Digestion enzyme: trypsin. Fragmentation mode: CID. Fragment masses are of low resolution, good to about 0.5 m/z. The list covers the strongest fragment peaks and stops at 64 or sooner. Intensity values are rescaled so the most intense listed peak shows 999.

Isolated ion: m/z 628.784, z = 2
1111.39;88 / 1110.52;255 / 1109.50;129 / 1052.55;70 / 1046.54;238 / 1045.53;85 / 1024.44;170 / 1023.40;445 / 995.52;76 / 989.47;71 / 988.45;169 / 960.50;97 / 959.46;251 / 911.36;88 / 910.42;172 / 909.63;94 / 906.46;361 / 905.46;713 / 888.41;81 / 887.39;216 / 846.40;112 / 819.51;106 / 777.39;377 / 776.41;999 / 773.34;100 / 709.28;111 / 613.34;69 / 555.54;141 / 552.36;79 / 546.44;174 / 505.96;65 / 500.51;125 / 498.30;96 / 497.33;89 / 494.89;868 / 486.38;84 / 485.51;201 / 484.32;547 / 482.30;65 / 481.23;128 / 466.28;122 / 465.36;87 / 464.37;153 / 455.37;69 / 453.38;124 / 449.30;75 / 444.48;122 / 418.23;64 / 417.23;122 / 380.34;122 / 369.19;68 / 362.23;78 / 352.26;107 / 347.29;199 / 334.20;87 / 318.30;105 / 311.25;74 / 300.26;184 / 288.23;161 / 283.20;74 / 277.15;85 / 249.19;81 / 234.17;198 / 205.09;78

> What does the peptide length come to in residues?
A total of 10 residues.

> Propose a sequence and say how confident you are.
  FGM[Oxidation]EYEHLSK, near certain, 99%

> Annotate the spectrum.
234.17	y2
347.29	y3
484.32	y4
613.34	y5
776.41	y6
905.46	y7
453.38	y7^2
1052.55	y8
1109.50	y9
205.09	b2
352.26	b3
481.23	b4
773.34	b6
910.42	b7
1023.40	b8
1110.52	b9
466.28	y4-H2O
334.20	b3-H2O
995.52	a8
485.51	y4+i
777.39	y6+i
906.46	y7+i
911.36	b7+i
1024.44	b8+i
1111.39	b9+i

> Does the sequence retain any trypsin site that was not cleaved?
Missed cleavages: none.

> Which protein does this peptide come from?
SpoVR family protein (B9G79_17170, A0A1Z3NCL0, Bdellovibrio bacteriovorus), residues 57 to 66; number of other genes with the same peptide: 3.

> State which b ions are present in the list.
b2, b3, b4, b6, b7, b8 and b9.

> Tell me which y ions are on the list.
y2, y3, y4, y5, y6, y7, y8 and y9.